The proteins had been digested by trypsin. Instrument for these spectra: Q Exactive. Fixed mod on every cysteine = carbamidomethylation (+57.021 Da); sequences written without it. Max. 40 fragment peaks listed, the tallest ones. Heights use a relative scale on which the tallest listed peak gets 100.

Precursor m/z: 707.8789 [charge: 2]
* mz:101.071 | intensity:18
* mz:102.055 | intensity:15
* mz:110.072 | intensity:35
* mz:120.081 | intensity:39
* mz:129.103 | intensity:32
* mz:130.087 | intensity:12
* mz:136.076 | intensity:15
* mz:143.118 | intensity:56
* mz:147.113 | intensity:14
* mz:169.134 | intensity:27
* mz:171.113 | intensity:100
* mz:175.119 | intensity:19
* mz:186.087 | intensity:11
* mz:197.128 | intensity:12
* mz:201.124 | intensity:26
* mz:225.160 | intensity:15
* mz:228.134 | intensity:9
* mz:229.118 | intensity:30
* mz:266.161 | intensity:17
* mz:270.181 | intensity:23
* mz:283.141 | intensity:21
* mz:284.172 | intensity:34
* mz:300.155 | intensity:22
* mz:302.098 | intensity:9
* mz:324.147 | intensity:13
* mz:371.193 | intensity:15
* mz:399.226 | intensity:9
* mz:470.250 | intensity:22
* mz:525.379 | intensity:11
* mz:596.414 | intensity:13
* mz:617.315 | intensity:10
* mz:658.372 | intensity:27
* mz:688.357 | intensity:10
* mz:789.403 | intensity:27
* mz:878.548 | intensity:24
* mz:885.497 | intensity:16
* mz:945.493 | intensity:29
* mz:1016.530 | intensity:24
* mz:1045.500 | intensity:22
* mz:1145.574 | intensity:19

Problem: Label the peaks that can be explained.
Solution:
y1 +K: 147.113
y2 +H: 284.172
y3 +W: 470.250
y4 +F: 617.315
y5 +A: 688.357
y6 +T: 789.403
y9 +AGV: 1016.530
y10 +E: 1145.574
b2 +VA: 171.113
b3 +V: 270.181
b4 +E: 399.226
y1-H2O: 129.103
y1-NH3: 130.087
y2-H2O: 266.161
a2: 143.118
int VT: 201.124
int AGV: 228.134
int VE: 229.118
int AVE: 300.155
int WH: 324.147
int AVEA: 371.193
imm E: 102.055
imm H: 110.072
imm F: 120.081

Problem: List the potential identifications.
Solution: {"VAVEAGVTAFWHK": "99%"}
Further peaks fit a co-eluting peptide: KLLGIAPGQPVPADQVECVK, 3+, precursor 707.06. Ions: b5 525.379, b6 596.414, b9 878.548, y9 1045.500